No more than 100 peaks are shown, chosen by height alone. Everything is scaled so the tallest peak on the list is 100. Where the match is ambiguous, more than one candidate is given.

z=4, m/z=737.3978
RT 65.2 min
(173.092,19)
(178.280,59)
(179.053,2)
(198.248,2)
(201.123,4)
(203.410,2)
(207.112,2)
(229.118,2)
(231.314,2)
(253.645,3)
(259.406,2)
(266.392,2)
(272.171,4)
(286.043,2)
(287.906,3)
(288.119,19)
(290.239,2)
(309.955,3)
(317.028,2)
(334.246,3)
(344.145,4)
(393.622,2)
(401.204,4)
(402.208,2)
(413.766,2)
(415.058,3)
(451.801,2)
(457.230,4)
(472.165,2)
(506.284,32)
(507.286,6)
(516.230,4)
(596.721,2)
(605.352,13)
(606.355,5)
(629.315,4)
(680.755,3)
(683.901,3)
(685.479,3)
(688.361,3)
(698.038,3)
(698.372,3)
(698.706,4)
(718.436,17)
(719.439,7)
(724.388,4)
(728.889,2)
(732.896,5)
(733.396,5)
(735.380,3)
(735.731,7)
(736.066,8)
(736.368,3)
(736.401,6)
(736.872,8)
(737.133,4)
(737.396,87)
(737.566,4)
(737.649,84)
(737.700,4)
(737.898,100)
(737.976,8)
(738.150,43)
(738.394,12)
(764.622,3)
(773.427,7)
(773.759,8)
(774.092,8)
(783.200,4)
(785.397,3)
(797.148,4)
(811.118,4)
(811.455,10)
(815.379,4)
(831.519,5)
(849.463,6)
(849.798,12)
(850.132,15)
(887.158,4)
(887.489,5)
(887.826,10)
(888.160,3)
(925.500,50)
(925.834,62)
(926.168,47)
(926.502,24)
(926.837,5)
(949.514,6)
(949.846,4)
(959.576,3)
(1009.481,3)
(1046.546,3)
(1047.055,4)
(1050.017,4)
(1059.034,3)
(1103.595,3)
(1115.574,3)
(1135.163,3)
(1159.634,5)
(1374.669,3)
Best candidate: TADLDILLFNRENIETEQLIVPHPR, probability 0.99
Modified residues: none; Monoisotopic mass: 2945.5611 Da; Backbone bonds with an ion: 14 of 24; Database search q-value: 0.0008; Protein: 2-amino-4-hydroxy-6-hydroxymethyldihydropteridine pyrophosphokinase (folK, P29252); Protein's organism: Bacillus subtilis; Order not shown by the fragments: T1-A2, F9-E12, N13-E17, P22-H23, P24-R25
Fragment assignments: 272.171 -> y2 | 506.284 -> y4 | 253.645 -> y4^2 | 605.352 -> y5 | 718.436 -> y6 | 831.519 -> y7 | 959.576 -> y8 | 773.427 -> y13^2 | 1046.546 -> y17^2 | 698.038 -> y17^3 | 735.731 -> y18^3 | 1159.634 -> y19^2 | 811.118 -> y20^3 | 849.463 -> y21^3 | 887.158 -> y22^3 | 925.500 -> y23^3 | 173.092 -> b2 | 288.119 -> b3 | 401.204 -> b4 | 516.230 -> b5 | 629.315 -> b6 | 724.388 -> b7-18 | 1050.017 -> b18-17^2 | 732.896 -> parent-18^4 | 737.396 -> parent^4 | 201.123 -> DL-28 internal | 229.118 -> DL internal | 344.145 -> DLD internal | 457.230 -> DLDI internal | 402.208 -> b4 isotope | 507.286 -> y4 isotope | 606.355 -> y5 isotope | 698.372 -> y17^3 isotope | 698.706 -> y17^3 2nd isotope | 719.439 -> y6 isotope | 736.066 -> y18^3 isotope | 736.401 -> y18^3 2nd isotope | 737.649 -> parent^4 isotope | 737.898 -> parent^4 2nd isotope | 738.150 -> parent^4 3rd isotope | 811.455 -> y20^3 isotope | 849.798 -> y21^3 isotope | 850.132 -> y21^3 2nd isotope | 887.489 -> y22^3 isotope | 887.826 -> y22^3 2nd isotope | 888.160 -> y22^3 3rd isotope | 925.834 -> y23^3 isotope | 926.168 -> y23^3 2nd isotope | 926.502 -> y23^3 3rd isotope | 1047.055 -> y17^2 isotope

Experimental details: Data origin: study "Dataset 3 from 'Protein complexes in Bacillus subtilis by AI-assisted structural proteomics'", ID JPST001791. Sample organism: Bacillus subtilis subsp. subtilis str. 168. Recorded for this sample: strain: 168; material: cells, soluble proteome; treatment: in-cell crosslinking with DSSO; extract: crosslinked peptides enriched by cation exchange and size exclusion chromatography. The proteins had been digested by trypsin. MS/MS acquired on Orbitrap Fusion Lumos.